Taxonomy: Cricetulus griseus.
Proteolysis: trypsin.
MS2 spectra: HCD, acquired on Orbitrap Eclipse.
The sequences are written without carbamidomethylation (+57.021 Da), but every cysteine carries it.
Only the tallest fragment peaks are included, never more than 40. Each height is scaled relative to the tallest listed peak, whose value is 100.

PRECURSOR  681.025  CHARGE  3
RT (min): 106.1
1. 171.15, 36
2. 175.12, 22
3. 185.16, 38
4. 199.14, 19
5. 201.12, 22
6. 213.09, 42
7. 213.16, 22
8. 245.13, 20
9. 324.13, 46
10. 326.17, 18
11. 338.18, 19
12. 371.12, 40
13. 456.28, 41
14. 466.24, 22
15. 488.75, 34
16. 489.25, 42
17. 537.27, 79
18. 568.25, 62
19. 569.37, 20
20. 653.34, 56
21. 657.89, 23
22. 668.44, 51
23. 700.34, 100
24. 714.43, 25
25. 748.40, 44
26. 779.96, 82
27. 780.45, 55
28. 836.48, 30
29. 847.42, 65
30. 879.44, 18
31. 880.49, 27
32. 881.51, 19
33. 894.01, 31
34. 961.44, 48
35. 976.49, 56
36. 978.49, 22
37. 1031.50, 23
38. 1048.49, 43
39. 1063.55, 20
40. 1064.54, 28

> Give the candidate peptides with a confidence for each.
- VIKDLVPDLSNFYAQYR - 99%

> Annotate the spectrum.
175.12	y1+
185.16	a2+
213.16	b2+
326.17	int PDL
338.18	y2+
456.28	b4+
466.24	y3+
537.27	y4+
569.37	b5+
668.44	b6+
700.34	y5+
847.42	y6+
961.44	y7+
1048.49	y8+

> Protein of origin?
Succinate dehydrogenase [ubiquinone] iron-sulfur subunit, mitochondrial (Sdhb, A0A3L7I8S0), residues 141 to 157 (other genes whose proteins hold it: 1).

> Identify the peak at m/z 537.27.
Peak m/z 537.27 -> y4+: the last 4 residues (AQYR), charge 1+.

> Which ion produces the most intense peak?
You are looking at y5+ at m/z 700.34, which corresponds to the last 5 residues (YAQYR), charge 1+.

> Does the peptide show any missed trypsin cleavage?
The number of missed sites is 1: after K3.